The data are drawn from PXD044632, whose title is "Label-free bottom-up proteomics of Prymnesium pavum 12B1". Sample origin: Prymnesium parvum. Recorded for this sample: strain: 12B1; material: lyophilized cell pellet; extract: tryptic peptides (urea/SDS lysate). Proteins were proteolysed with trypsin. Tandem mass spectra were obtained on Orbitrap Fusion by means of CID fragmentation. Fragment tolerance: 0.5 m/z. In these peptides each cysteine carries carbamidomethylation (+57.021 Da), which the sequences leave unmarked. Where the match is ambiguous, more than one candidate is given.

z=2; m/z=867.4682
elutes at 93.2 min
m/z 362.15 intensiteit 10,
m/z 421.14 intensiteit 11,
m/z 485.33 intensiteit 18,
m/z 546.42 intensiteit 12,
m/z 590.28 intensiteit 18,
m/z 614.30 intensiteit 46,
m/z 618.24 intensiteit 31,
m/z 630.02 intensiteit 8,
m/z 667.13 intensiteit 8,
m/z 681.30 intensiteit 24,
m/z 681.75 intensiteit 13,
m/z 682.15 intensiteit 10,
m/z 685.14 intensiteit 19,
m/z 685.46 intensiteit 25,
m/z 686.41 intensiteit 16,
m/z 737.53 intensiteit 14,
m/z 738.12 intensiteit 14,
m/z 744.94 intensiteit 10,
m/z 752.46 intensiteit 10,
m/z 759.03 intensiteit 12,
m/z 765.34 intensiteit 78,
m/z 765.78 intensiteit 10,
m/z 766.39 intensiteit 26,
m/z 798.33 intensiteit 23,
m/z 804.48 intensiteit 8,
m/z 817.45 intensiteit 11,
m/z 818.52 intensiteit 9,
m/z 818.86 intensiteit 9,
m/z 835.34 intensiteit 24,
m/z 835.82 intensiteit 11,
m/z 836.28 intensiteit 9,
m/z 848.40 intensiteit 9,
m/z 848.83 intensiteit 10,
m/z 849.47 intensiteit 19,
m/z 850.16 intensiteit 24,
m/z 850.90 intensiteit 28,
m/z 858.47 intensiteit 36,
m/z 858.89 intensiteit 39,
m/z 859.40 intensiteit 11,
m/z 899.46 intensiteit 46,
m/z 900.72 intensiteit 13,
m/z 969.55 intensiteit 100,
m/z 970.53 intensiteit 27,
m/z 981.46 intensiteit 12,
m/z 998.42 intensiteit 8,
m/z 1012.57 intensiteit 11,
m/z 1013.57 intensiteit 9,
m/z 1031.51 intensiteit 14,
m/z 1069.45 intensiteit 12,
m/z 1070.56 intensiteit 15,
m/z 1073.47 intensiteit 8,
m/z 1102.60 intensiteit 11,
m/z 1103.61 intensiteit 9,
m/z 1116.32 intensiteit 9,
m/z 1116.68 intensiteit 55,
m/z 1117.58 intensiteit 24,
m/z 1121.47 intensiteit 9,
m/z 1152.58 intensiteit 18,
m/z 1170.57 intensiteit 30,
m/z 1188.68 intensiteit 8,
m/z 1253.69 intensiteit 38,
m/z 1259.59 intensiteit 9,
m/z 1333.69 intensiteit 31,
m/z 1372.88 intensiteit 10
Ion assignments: y3 = 362.15, y5 = 546.42, y9 = 969.55, y9(2+) = 485.33, y10 = 1116.68, y11 = 1253.69, b5 = 618.24, b6 = 765.34, b10 = 1188.68, b11 = 1259.59, b10-H2O = 1170.57, a5 = 590.28, parent-H2O(2+) = 858.89, y9+i = 970.53, y10+i = 1117.58
Suggested sequence: FVYAHFPINVALTNK (99%)
PTMs: none | Formula: C84H124N20O20 | Calculated monoisotopic mass: 1732.9301 Da | Intensity explained: 39% | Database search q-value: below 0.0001 | Protein match: Large ribosomal subunit protein uL6 alpha-beta domain-containing protein (AB1Y20_003292, A0AB34JEE3) | Protein positions: 92-106 | Observed mass: 1732.922 Da | Residues the ladder does not order: F1-A4, P7-V10, T13-K15